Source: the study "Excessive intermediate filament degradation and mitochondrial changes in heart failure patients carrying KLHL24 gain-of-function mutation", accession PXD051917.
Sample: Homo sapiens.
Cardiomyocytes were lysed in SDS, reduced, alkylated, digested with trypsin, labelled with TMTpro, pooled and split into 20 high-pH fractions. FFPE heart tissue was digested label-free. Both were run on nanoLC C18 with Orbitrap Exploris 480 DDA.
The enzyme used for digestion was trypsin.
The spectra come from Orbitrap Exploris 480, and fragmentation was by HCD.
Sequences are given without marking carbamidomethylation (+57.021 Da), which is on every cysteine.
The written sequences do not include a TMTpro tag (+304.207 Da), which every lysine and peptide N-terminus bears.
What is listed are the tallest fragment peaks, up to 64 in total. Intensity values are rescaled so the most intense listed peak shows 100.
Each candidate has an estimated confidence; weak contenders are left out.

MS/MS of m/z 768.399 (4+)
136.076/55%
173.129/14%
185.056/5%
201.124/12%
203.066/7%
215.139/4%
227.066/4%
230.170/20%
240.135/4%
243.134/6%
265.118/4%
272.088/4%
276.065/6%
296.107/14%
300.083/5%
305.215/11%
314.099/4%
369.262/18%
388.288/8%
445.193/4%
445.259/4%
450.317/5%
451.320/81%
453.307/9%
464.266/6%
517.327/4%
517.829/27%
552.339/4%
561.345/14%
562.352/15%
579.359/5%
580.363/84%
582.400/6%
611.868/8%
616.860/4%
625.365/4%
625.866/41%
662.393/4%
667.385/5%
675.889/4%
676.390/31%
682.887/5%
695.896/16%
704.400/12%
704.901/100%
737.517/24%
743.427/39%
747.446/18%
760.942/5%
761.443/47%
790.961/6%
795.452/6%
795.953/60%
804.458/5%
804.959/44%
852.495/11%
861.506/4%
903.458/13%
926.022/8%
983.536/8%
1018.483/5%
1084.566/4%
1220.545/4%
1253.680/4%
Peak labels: 451.320: y1 +K; 580.363: y2 +E; 743.427: y3 +Y; 903.458: y4 +C; 1018.483: y5 +D; 1220.545: y7 +DS; 737.517: b1 +K; 369.262: b1^2+; 453.307: b3^2+ +PA; 517.829: b4^2+ +E; 561.345: b5^2+ +S; 625.866: b6^2+ +E; 676.390: b7^2+ +T; 704.901: b8^2+ +G; 761.443: b9^2+ +L; 804.959: b10^2+ +S; 861.506: b11^2+ +L; 926.022: b12^2+ +E; 983.536: b13^2+ +D; 1084.566: b15^2+ +SD; 562.352: y2-18; 552.339: b5-18^2+; 616.860: b6-18^2+; 667.385: b7-18^2+; 695.896: b8-18^2+; 795.953: b10-18^2+; 852.495: b11-18^2+; 173.129: int LS-28; 185.056: int DS-18; 201.124: int LS; 203.066: int DS; 215.139: int LE-28; 243.134: int LE; 276.065: int DC; 445.193: int SLED; 136.076: immonium Y; 305.215: whole tag
ID: KPAESETGLSLEDSDCYEK (0.99)
Modified residues: only the fixed ones
Chemical formula: C113[13C]21H215N25[15N]6O47S
Calculated mass: 3069.5634 Da
Source protein: RNA-binding protein 20 (RBM20, Q5T481)
Taxon: Homo sapiens
Observed mass: 3069.567 Da
Order not shown by the fragments: P2-A3